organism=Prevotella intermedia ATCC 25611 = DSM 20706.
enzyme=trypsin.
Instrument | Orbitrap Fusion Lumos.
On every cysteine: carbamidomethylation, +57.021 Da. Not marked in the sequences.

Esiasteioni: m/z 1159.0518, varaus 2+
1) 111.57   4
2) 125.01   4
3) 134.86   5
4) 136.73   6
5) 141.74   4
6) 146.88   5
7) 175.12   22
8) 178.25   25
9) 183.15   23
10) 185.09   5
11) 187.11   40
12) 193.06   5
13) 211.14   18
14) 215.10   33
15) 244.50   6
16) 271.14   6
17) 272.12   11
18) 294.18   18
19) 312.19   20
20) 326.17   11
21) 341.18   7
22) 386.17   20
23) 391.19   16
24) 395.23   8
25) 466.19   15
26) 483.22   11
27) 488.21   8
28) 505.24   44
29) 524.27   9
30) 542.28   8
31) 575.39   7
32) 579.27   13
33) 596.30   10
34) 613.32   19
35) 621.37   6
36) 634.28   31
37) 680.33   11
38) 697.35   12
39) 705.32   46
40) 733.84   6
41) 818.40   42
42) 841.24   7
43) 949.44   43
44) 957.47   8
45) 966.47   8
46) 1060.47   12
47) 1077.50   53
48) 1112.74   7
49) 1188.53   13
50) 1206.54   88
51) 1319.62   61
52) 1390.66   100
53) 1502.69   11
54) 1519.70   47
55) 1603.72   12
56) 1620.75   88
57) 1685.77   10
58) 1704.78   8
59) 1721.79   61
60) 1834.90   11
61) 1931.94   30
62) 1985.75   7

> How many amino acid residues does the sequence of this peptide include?
The peptide is 21 residues long.

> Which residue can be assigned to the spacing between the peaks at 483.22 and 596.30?
Between the peaks lies a gap of 113.08, matching leucine or isoleucine (L/I), for which the residue mass is 113.08.

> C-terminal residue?
Arginine, symbol R.

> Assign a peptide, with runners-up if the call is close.
DVGNPLTTEAIEQMLAENSER
Posterior probability: 99%

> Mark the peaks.
175.12 y1, 183.15 internal PL-CO, 187.11 a2, 211.14 internal PL, 215.10 b2, 271.14 internal VGN, 272.12 b3, 294.18 internal PLT-H2O, 312.19 internal PLT, 386.17 b4, 391.19 y3, 466.19 b5-NH3, 483.22 b5, 488.21 y4-NH3, 505.24 y4, 542.28 internal PLTTE, 579.27 b6-NH3, 596.30 b6, 613.32 internal PLTTEA, 634.28 y5, 680.33 b7-NH3, 697.35 b7, 705.32 y6, 818.40 y7, 949.44 y8, 957.47 y17-H2O^2, 966.47 y17^2, 1060.47 y9-NH3, 1077.50 y9, 1188.53 y10-H2O, 1206.54 y10, 1319.62 y11, 1390.66 y12, 1502.69 y13-NH3, 1519.70 y13, 1603.72 y14-NH3, 1620.75 y14, 1704.78 y15-NH3, 1721.79 y15, 1834.90 y16, 1931.94 y17

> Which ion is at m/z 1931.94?
For m/z 1931.94, the assignment is y17: the last 17 residues (PLTTEAIEQMLAENSER), charge 1+.